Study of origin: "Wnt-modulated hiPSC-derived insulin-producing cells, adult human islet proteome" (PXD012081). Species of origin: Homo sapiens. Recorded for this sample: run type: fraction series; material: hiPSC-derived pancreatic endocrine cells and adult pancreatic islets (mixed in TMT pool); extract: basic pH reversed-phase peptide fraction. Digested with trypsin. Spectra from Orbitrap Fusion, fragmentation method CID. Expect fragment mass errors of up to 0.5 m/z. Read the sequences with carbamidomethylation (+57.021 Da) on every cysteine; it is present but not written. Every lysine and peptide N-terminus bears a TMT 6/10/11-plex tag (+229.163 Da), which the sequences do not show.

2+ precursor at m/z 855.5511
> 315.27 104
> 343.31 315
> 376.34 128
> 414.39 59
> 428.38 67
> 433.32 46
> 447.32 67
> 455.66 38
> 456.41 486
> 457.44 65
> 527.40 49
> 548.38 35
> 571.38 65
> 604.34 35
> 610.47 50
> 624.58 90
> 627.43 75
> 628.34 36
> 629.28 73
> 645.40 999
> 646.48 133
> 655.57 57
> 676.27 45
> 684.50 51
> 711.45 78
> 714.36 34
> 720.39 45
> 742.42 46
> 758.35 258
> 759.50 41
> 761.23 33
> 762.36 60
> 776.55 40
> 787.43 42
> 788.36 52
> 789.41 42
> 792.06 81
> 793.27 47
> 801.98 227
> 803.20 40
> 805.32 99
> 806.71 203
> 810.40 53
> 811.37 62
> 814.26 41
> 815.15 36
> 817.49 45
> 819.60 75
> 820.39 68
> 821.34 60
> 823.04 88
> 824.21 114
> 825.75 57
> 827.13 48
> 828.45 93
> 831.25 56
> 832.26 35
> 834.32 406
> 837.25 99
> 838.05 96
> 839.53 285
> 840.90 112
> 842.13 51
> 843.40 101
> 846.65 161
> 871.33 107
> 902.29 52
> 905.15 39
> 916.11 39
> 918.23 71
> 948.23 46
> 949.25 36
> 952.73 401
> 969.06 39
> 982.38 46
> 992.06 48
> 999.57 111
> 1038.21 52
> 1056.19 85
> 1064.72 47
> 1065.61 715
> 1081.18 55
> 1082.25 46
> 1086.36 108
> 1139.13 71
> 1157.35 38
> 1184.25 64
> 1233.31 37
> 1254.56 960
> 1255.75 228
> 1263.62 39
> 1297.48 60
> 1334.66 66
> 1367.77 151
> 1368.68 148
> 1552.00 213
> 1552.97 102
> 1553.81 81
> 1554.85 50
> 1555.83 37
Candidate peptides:
1. LLPASQIIPTAK, 0.99
Monoisotopic mass: 1709.0857 Da
Error: +1.1 ppm
Share of listed intensity explained: 56%
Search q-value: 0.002
Source protein: Carboxypeptidase A1 (CPA1, P15085)
Protein positions: 390-401
Organism: Homo sapiens
Precursor neutral mass: 1709.088 Da
Order not fixed by the main ion series: P3-A4
Interpreted peaks:
376.34	y1
447.32	y2
548.38	y3
645.40	y4
758.35	y5
871.33	y6
999.57	y7
1086.36	y8
1254.56	y10
1367.77	y11
343.31	b1
456.41	b2
624.58	b4
711.45	b5
839.53	b6
952.73	b7
1065.61	b8
1263.62	b10
1334.66	b11
627.43	y4-18
315.27	a1
428.38	a2
846.65	p-18^2+
457.44	b2 isotope
646.48	y4 isotope
759.50	y5 isotope
1255.75	y10 isotope
1368.68	y11 isotope